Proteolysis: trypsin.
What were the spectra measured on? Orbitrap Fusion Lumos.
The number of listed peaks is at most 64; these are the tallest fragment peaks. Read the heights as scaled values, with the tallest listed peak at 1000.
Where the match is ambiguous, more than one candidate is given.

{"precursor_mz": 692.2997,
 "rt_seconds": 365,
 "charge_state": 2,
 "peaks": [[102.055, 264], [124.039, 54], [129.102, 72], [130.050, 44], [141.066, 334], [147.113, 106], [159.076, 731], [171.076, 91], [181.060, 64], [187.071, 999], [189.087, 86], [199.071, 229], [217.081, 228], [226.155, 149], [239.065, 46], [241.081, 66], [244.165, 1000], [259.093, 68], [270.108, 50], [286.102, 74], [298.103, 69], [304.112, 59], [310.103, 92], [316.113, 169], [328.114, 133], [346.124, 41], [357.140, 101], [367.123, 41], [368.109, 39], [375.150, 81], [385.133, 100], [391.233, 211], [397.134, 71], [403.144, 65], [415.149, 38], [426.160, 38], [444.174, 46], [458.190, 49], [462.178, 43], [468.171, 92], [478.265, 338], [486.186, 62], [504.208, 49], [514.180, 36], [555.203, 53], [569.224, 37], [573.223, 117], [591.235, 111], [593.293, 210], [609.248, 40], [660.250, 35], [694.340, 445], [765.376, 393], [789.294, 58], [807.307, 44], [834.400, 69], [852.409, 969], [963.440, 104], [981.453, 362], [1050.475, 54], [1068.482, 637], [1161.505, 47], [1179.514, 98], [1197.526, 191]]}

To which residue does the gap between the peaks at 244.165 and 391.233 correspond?
For a gap of 147.068, the match is phenylalanine (F), with residue mass 147.068.

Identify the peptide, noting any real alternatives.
{"GEESESATDSFPK": "near certain, 99%"}

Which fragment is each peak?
{"102.055": "imm(E)", "129.102": "y_1-H2O", "147.113": "y_1", "159.076": "a_2", "187.071": "b_2", "189.087": "ES-CO internal", "199.071": "ES-H2O internal", "217.081": "ES internal", "226.155": "y_2-H2O", "241.081": "EE-H2O internal", "244.165": "y_2", "259.093": "EE internal", "286.102": "SES-H2O internal", "298.103": "b_3-H2O", "304.112": "SES internal", "316.113": "b_3", "328.114": "EES-H2O internal", "346.124": "EES internal", "375.150": "a_4", "385.133": "b_4-H2O", "391.233": "y_3", "403.144": "b_4", "478.265": "y_4", "514.180": "b_5-H2O", "593.293": "y_5", "694.340": "y_6", "765.376": "y_7", "834.400": "y_8-H2O", "852.409": "y_8", "963.440": "y_9-H2O", "981.453": "y_9", "1050.475": "y_10-H2O", "1068.482": "y_10", "1179.514": "y_11-H2O", "1197.526": "y_11"}

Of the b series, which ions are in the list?
b2, b3 and b4.

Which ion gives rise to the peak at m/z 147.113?
m/z 147.113, ion y_1, the last residue (K), charge 1+.